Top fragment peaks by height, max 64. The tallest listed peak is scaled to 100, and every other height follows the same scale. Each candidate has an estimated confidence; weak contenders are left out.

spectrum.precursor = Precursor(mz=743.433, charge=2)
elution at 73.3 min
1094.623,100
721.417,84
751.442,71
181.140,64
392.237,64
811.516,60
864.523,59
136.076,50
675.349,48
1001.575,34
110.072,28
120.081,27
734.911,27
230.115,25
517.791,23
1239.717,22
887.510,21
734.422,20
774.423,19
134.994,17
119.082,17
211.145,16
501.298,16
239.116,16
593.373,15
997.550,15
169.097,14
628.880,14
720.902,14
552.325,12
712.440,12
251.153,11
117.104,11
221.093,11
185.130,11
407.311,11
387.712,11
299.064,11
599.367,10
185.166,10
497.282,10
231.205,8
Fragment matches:
1094.623: y10
181.140: y1
392.237: b3
811.516: y7
675.349: b6
120.081: imm(F)
734.911: prec-NH3++
230.115: b2
517.791: b9++
1239.717: y11-NH3
887.510: b8
734.422: prec-H2O++
774.423: b7
169.097: int PA
628.880: y11++
712.440: y6
387.712: b7++
599.367: y5
Proposed sequence: TQR[+6.0201]PADVIFATVR[+6.0201]
Confidence: 99%
Alternative assignments: none found
Theoretical neutral mass: 1484.8502 Da
Organism: Homo sapiens
Neutral mass: 1484.851 Da

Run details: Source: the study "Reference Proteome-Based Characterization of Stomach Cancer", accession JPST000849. Origin (species): Homo sapiens. Conditions of this sample: strain: SNU-1; material: cells; health: stomach cancer; fraction: fraction 7. For digestion, trypsin was used. Setup: Q Exactive, HCD.